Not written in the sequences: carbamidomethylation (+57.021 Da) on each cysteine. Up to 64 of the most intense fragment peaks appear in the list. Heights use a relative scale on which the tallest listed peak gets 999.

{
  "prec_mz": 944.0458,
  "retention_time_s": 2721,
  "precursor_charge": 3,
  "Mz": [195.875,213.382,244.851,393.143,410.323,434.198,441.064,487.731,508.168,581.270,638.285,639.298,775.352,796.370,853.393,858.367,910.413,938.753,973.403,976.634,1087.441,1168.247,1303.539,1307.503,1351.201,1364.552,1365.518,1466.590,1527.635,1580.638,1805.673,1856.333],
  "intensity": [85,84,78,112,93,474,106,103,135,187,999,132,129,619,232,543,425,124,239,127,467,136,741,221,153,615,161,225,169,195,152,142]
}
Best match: R(+14.02)GAYGGGYGGYDDYGGYNDGYGFGSDR
Posterior probability: 90%
Modifications: methylation on R1
Molecular formula: C124H160N34O44
Theoretical neutral mass: 2829.1328 Da
Precursor error: -6.1 ppm
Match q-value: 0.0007
Measured neutral mass: 2829.116 Da
Residues whose order the peaks leave open: R1-Y8, Y11-D13, G20-Y21, G24-R27
Matched peaks: 434.198 y4; 581.270 y5; 638.285 y6; 796.370 b8; 853.393 b9; 858.367 y8; 910.413 b10; 973.403 y9; 1087.441 y10; 1303.539 b13; 1307.503 y12; 1364.552 y13; 1466.590 b14; 1527.635 y14; 1580.638 b16

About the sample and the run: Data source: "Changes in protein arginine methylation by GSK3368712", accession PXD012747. Material from Homo sapiens was analysed. The study asks how inhibiting Type I protein arginine methyltransferases with GSK3368712 changes arginine methylation in cancer cell lines. Cells were treated with DMSO, GSK3368712, the PRMT5 inhibitor GSK3203591 or both for 4 days. Methylated peptides were enriched with antibodies against monomethyl, asymmetric dimethyl and symmetric dimethyl arginine. Protease: trypsin. Precursors were fragmented using HCD.